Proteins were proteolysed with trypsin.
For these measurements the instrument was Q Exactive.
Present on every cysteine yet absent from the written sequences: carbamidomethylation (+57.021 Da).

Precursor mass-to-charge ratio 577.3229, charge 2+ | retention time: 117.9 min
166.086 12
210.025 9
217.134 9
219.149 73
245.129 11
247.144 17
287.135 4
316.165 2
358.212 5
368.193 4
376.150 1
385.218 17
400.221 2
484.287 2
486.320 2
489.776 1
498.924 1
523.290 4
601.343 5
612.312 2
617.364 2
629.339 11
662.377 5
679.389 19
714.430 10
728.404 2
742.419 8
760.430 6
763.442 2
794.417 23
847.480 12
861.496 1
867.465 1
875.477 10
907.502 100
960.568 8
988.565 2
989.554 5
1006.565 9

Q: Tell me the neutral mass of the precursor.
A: It comes to 1152.631 Da, via (m/z − 1.00728) × 2.

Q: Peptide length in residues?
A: Number of residues: 9.

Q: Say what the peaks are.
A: 166.086 [y1 +F]; 523.290 [y4 +PFL]; 679.389 [y5 +R]; 794.417 [y6 +D]; 907.502 [y7 +I]; 1006.565 [y8 +V]; 247.144 [b2 +FV]; 728.404 [b6]; 875.477 [b7 +F]; 988.565 [b8 +L]; 989.554 [y8-17]; 219.149 [a2]; 847.480 [a7]; 960.568 [a8]; 217.134 [int PF-28]; 245.129 [int PF]; 358.212 [int PFL]; 385.218 [int IDR]; 484.287 [int VIDR]

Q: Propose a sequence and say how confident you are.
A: FVIDRPFLF 99%

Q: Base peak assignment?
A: Peak m/z 907.502 -> y7: the last 7 residues (IDRPFLF), charge 1+.

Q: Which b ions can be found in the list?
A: b2, b6, b7 and b8.

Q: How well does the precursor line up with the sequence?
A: The expected m/z is 577.3239, making the error -1.7 ppm.

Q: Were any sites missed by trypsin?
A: Missed cleavages: none.